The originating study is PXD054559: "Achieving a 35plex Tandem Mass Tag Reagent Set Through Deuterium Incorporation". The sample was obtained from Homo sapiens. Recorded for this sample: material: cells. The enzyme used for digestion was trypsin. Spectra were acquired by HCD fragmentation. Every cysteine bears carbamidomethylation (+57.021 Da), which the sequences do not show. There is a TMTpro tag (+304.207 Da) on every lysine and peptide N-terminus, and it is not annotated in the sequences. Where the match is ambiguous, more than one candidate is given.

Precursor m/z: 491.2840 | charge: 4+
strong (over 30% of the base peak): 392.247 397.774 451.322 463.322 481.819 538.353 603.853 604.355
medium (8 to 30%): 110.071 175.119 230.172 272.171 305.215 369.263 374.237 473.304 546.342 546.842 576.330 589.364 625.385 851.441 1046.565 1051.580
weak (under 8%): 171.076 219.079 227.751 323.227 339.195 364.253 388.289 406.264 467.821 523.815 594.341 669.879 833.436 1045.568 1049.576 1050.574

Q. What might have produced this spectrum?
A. KGPAEDMSSK
Certainty: 0.99

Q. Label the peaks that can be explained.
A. 305.215 intact tag, 369.263 b1(2+), 397.774 b2(2+), 451.322 y1, 473.304 b4-NH3(2+), 481.819 b4(2+), 538.353 y2, 546.342 b5(2+), 546.842 b5(2+)+i, 603.853 b6(2+), 604.355 b6(2+)+i, 625.385 y3

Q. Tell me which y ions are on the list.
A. y1, y2 and y3.

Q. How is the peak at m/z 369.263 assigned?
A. The ion b1(2+) gives the peak at m/z 369.263; it corresponds to the first residue (K), charge 2+.

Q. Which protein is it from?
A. Cytoskeleton-associated protein 5 (CKAP5, Q14008), residues 1454 to 1463.

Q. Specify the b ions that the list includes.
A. b1, b2, b4, b5 and b6.